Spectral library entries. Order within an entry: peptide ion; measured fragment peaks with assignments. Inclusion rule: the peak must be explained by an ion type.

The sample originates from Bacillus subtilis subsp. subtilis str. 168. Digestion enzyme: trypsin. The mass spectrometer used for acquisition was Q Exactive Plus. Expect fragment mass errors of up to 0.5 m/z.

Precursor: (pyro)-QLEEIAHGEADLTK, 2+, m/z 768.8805
354.2: 11 <b3+>, 361.3: 12 <y3+>, 435.8: 7 <y8++>, 458.2: 7 <y4-H2O+>, 465.2: 6 <b4-H2O+>, 483.0: 35 <b4+>, 527.8: 7 <y10++>, 547.4: 9 <y5+>
592.4: 10 <y11++>, 596.1: 19 <b5+>, 733.4: 100 <y7+>, 734.4: 19 <y7+ 13C>, 804.4: 12 <b7+>, 870.5: 55 <y8+>, 871.5: 12 <y8+ 13C>, 941.5: 79 <y9+>
942.5: 23 <y9+ 13C>, 990.6: 16 <b9+>, 1054.5: 8 <y10+>, 1176.5: 32 <b11+>, 1177.6: 17 <b11+ 13C>, 1272.5: 6 <b12-NH3+>, 1289.5: 23 <b12+>, 1362.7: 11 <a13+>
1372.6: 19 <b13-H2O+>, 1390.7: 6 <b13+>, 1407.6: 12 <y13-H2O+>
Confidence in the match: 99%

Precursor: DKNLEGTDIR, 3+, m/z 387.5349
175.1: 6 <y1+>, 226.2: 8 <b2-H2O+>, 272.2: 100 <y5-H2O++>, 281.1: 12 <y5++>, 288.3: 52 <y2+>, 300.8: 53 <b5++>, 403.3: 24 <y3+>, 428.4: 15 <b8-H2O++>
437.3: 6 <b8++>, 454.2: 12 <b4-NH3+>, 471.4: 33 <b4+>, 504.4: 13 <y4+>, 561.4: 40 <y5+>, 600.4: 23 <b5+>, 657.4: 2 <b6+>, 672.4: 6 <y6-H2O+>
673.3: 1 <y6-H2O+ 13C>
Confidence in the match: 99%

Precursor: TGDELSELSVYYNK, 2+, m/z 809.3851
261.2: 5 <y2+>, 274.0: 3 <b3+>, 385.3: 6 <b4-H2O+>, 403.2: 6 <b4+>, 424.2: 23 <y3+>, 488.3: 8 <a5+>, 498.3: 6 <b5-H2O+>, 516.2: 16 <b5+>
585.3: 4 <b6-H2O+>, 587.3: 69 <y4+>, 588.3: 5 <y4+ 13C>, 686.4: 23 <y5+>, 714.4: 19 <b7-H2O+>, 721.5: 12 <y12-H2O++>, 773.5: 84 <y6+>, 774.5: 39 <y6+ 13C>
845.3: 10 <b8+>, 886.4: 33 <y7+>, 887.4: 7 <y7+ 13C>, 914.4: 7 <b9-H2O+>, 932.6: 10 <b9+>, 997.5: 5 <y8-H2O+>, 1013.3: 33 <b10-H2O+>, 1014.3: 4 <b10-H2O+ 13C>
1015.6: 26 <y8+>, 1031.5: 11 <b10+>, 1084.5: 5 <y9-H2O+>, 1102.6: 100 <y9+>, 1103.6: 6 <y9+ 13C>, 1176.4: 20 <b11-H2O+>, 1194.4: 15 <b11+>, 1215.5: 16 <y10+>
1339.8: 7 <b12-H2O+>, 1344.6: 4 <y11+>, 1357.5: 15 <b12+>
Confidence in the match: 99%

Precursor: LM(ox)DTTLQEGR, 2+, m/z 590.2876
175.3: 2 <y1+>, 232.2: 12 <y2+>, 361.3: 27 <y3+>, 477.3: 5 <b4+>, 489.4: 30 <y4+>, 490.3: 8 <y4+ 13C>, 533.9: 17 <y9++>, 602.4: 17 <y5+>
691.5: 7 <b6+>, 703.5: 33 <y6+>, 704.6: 14 <y6+ 13C>, 804.6: 30 <y7+>, 919.5: 100 <y8+>, 1049.5: 5 <y9-NH3+>
Confidence in the match: 99%

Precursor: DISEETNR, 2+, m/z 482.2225
201.2: 27 <a2+>, 229.0: 17 <b2+>, 289.1: 2 <y2+>, 316.0: 3 <b3+>, 359.3: 4 <y6-H2O++>, 368.2: 7 <y6++>, 390.3: 8 <y3+>, 427.1: 4 <b4-H2O+>
445.2: 3 <b4+>, 519.3: 15 <y4+>, 556.2: 2 <b5-H2O+>, 574.2: 3 <b5+>, 648.3: 13 <y5+>, 717.3: 6 <y6-H2O+>, 735.5: 100 <y6+>, 736.5: 5 <y6+ 13C>
Confidence in the match: 99%